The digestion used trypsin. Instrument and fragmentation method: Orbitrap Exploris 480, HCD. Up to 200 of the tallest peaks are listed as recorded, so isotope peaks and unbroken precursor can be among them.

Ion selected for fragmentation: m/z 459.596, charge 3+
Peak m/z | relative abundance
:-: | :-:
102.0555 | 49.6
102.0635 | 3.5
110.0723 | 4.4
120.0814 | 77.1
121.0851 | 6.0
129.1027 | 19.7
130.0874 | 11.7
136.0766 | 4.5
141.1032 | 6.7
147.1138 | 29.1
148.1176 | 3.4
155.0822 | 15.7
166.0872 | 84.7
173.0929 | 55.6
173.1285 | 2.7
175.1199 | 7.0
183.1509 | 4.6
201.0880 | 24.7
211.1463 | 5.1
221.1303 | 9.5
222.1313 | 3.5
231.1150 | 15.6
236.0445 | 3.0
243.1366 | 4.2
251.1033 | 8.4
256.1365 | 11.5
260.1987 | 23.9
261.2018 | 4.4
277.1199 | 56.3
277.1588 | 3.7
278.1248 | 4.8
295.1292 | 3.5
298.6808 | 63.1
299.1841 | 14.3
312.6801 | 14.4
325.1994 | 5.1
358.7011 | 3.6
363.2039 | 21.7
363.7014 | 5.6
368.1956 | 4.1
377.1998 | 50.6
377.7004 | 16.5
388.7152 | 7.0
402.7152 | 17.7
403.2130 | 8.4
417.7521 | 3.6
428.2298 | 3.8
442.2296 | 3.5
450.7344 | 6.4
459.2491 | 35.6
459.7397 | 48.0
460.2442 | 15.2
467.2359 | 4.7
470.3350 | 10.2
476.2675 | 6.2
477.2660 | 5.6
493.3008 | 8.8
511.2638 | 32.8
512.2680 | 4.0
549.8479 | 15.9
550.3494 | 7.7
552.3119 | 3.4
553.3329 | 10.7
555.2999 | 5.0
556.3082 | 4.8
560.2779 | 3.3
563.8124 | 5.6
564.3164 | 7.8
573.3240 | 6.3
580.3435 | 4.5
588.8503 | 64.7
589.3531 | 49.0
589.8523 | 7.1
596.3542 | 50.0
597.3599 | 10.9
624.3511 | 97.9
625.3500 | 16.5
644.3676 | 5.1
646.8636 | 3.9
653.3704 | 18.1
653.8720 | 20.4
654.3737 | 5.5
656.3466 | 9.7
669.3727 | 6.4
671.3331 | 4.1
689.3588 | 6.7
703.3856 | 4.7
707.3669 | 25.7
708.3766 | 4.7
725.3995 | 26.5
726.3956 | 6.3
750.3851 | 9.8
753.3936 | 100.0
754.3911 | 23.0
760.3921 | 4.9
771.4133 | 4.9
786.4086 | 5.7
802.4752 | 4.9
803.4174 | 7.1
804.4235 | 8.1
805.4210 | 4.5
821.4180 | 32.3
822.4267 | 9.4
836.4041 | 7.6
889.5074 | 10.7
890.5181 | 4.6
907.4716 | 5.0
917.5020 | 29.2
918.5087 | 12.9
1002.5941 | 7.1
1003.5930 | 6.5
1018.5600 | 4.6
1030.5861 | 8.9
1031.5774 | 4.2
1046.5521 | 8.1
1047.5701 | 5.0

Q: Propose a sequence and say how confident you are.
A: {"AEAFRGAGFPIIK": "confident, 99%"}

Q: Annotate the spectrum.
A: 102.06 -> E immonium; 120.08 -> F immonium; 121.09 -> F immonium 13C; 129.10 -> y_1-18; 130.09 -> y_1-17; 147.11 -> y_1; 148.12 -> y_1 13C; 173.09 -> a_2; 201.09 -> b_2; 260.20 -> y_2; 261.20 -> y_2 13C; 470.34 -> y_4; 553.33 -> y_10^2+; 580.34 -> y_11-17^2+; 588.85 -> y_11^2+; 589.35 -> y_11^2+ 13C; 589.85 -> y_11^2+ 13C2; 644.37 -> y_12-18^2+; 653.37 -> y_12^2+; 653.87 -> y_12^2+ 13C; 654.37 -> y_12^2+ 13C2; 802.48 -> y_8

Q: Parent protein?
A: N-(5'-phosphoribosyl)anthranilate isomerase (trpF, A0A8S0WZN8), residues 88 to 100.